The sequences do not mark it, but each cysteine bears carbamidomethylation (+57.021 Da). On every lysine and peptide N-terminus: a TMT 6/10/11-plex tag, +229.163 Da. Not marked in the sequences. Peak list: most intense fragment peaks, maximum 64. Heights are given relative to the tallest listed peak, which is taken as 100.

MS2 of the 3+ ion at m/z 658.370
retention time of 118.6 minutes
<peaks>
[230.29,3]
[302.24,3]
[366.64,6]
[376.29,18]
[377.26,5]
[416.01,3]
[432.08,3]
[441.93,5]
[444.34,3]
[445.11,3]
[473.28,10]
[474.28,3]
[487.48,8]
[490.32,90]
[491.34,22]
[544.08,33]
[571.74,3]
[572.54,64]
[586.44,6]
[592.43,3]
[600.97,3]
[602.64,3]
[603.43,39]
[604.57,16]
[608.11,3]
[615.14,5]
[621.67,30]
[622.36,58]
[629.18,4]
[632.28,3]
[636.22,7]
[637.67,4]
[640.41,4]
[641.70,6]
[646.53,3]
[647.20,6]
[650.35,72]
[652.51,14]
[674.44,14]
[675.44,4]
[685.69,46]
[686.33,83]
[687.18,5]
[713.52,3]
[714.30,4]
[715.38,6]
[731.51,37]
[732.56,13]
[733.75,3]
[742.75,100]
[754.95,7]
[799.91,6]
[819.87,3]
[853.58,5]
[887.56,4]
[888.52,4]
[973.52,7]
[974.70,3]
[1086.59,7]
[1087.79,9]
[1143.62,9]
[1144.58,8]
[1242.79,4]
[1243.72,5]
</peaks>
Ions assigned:
376.29  y1
490.32  y2
603.43  y3
302.24  y3^2
674.44  y4
731.51  y5
887.56  y7
444.34  y7^2
973.52  b6
487.48  b6^2
1086.59  b7
544.08  b7^2
1143.62  b8
572.54  b8^2
1242.79  b9
621.67  b9^2
686.33  b11^2
742.75  b12^2
473.28  y2-NH3
586.44  y3-NH3
713.52  y5-H2O
632.28  b4-H2O
650.35  b4 or b10^2
652.51  parent-H2O^3
377.26  y1 13C
474.28  y2-NH3 13C
491.34  y2 13C
604.57  y3 13C
675.44  y4 13C
732.56  y5 13C
974.70  b6 13C
1144.58  b8 13C
Best match: YGSICYLGVGAINK, probability 0.99
Modifications: only the fixed ones
Molecular formula: C84[13C]8H147N19[15N]2O24S
Monoisotopic mass: 1972.0858 Da
Matched intensity: 76%
From protein: Long-chain primary alcohol dehydrogenase AdhA (PAPYR_3614, A0ABQ8UM26)
Residues: 30-43
Measured neutral mass: 1972.088 Da
Residues whose order the peaks leave open: Y1-Y6

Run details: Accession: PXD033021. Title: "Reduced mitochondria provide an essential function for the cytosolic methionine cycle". The sample analysed here came from Paratrimastix pyriformis. Sample details: material: cells; tmt channels: differential centrifugation subcellular fractions (LOPIT). Enzymatic digestion was performed using trypsin. Fragmentation by CID; spectra measured on Orbitrap Fusion. Fragments were measured at unit resolution, so match them within 0.5 m/z.